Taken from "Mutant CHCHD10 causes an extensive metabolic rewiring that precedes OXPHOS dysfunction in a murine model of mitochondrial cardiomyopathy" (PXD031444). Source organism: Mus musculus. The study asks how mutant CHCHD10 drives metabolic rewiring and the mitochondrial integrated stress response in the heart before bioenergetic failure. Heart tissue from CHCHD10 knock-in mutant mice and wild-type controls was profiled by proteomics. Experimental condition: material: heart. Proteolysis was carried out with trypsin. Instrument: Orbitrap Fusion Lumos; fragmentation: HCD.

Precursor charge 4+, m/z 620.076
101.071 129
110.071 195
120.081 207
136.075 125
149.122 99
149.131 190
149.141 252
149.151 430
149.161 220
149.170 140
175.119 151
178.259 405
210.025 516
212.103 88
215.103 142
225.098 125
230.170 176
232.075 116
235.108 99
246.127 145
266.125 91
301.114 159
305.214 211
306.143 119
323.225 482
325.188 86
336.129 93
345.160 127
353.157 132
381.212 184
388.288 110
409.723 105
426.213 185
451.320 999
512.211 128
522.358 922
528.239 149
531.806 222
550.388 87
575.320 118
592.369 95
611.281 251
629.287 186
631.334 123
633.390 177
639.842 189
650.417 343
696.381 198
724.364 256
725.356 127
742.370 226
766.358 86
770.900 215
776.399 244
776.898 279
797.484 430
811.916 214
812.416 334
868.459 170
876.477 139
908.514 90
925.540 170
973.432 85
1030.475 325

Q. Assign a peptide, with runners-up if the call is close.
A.
#1 VDGQQTIIAC(cam)IESHQFQAK(tmtpro) (high, 99%)

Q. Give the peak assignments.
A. 451.32 [y1], 522.36 [y2], 650.42 [y3], 797.48 [y4], 925.54 [y5], 531.81 [y6²⁺], 575.32 [y7²⁺], 639.84 [y8²⁺], 696.38 [y9²⁺], 776.40 [y10²⁺], 811.92 [y11²⁺], 868.46 [y12²⁺], 215.10 [b2], 528.24 [b5], 629.29 [b6], 742.37 [b7], 633.39 [y3-NH3], 908.51 [y5-NH3], 631.33 [y8-NH3²⁺], 611.28 [b6-H2O], 724.36 [b7-H2O], 225.10 [internal SH], 232.08 [internal AC(cam)], 266.13 [internal HQ], 301.11 [internal DGQ], 345.16 [internal IAC(cam)], 353.16 [internal SHQ], 101.07 [immonium Q], 110.07 [immonium H], 120.08 [immonium F], 305.21 [tag ion], 776.90 [y10²⁺ M+1], 812.42 [y11²⁺ M+1]